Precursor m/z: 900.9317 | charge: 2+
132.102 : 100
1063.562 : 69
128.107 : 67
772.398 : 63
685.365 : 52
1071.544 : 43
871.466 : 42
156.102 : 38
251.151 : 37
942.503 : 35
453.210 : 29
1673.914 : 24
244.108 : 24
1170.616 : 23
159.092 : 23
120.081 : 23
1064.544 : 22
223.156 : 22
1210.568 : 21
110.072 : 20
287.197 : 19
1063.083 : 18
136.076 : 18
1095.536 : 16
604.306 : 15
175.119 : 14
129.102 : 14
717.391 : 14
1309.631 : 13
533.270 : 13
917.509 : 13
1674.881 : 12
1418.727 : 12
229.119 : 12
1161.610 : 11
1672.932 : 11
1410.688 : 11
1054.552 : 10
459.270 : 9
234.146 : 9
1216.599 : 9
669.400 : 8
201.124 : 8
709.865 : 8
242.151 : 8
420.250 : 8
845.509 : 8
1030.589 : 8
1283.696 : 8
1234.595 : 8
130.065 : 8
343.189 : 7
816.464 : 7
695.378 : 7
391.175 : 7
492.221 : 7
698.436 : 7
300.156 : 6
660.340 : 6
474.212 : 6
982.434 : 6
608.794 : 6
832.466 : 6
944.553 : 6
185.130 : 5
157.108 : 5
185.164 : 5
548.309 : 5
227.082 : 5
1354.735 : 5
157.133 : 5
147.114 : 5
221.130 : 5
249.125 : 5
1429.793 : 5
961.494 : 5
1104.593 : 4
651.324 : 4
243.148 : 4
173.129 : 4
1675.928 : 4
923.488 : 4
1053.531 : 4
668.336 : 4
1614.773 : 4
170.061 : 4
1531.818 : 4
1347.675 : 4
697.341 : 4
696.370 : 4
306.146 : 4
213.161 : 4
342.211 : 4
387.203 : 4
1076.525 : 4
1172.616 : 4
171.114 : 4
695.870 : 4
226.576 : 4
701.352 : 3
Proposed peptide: WGFTVDGDDLFQSVSK, 90%
Mass error: +6.8 ppm
Intensity explained: 15%
Backbone bonds with an ion: 12 of 15
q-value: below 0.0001
Peak assignments: y1 at 147.114 | y2 at 234.146 | y4 at 420.250 | y5 at 548.309 | y6 at 695.378 | y8 at 923.488 | y10 at 1095.536 | y11 at 1210.568 | y12 at 1309.631 | y13 at 1410.688 | y15 at 1614.773 | b2 at 244.108 | b3 at 391.175 | b4 at 492.221 | y1-H2O at 129.102 | y13-NH3²⁺ at 697.341 | b4-H2O at 474.212 | imm F at 120.081 | imm W at 159.092

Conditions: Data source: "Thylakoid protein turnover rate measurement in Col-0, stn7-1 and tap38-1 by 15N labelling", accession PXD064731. The specimen is from Arabidopsis thaliana. Recorded for this sample: strain: Col-0; genotype: wild type; treatment: 15N metabolic labelling. The peptides result from digestion with trypsin. Instrument and fragmentation method: Orbitrap Exploris 240, HCD.